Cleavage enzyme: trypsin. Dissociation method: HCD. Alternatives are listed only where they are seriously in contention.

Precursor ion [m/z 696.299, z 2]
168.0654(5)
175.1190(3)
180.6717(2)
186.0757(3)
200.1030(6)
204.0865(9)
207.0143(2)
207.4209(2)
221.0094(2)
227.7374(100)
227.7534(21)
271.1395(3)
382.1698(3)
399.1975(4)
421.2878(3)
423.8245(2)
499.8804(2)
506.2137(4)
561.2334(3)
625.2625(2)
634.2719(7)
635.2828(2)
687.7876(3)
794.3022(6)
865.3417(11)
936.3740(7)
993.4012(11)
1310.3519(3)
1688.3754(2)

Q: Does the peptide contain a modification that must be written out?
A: Yes. To be listed: carbamidomethylation on C9 and carbamidomethylation on C13.

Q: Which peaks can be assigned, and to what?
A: 993.4012 -> y_10, 865.3417 -> y_8, 634.2719 -> y_6, 936.3740 -> y_9, 794.3022 -> y_7, 200.1030 -> b_3, 399.1975 -> b_5, 506.2137 -> y_4, 175.1190 -> y_1, 561.2334 -> y_11++, 271.1395 -> b_4, 382.1698 -> b_5-NH3, 687.7876 -> parent-NH3++, 625.2625 -> y_13++

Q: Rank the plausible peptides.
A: AAGAQGAAC(+57.02)GAGC(+57.02)NR
Probability: 99%